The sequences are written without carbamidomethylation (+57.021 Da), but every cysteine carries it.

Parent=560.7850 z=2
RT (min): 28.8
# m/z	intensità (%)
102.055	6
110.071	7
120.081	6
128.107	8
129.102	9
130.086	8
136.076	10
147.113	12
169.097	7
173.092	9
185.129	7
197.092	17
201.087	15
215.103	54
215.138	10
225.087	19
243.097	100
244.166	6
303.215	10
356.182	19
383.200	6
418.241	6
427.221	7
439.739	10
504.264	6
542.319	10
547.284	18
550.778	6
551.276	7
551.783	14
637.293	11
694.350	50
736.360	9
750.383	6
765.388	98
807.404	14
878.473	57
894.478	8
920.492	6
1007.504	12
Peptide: (ac)-AEIAFEDRK
Confidence in the match: 0.99
Other possibilities: none
Modified residues: acetylation on the N-terminus | Calculated mass: 1119.5560 Da | Precursor error: -0.5 ppm | Bonds covered: 8 of 8 | Source protein: Filamin-C (FLNC, Q14315) | Residues: 2357-2365 | Neutral mass: 1119.555 Da
Assignments: [(102.055, "immonium E"), (120.081, "immonium F"), (129.102, "y1-H2O"), (130.086, "y1-NH3"), (147.113, "y1"), (185.129, "int(IA)"), (215.103, "a2"), (225.087, "b2-H2O"), (243.097, "b2"), (303.215, "y2"), (356.182, "b3"), (383.200, "y6^2"), (418.241, "y3"), (427.221, "b4"), (439.739, "y7^2"), (504.264, "y8^2"), (547.284, "y4"), (551.783, "parent-H2O^2"), (694.350, "y5"), (765.388, "y6"), (878.473, "y7"), (1007.504, "y8")]

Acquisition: Sample: Homo sapiens. The protease used was trypsin. Spectra were acquired by HCD fragmentation.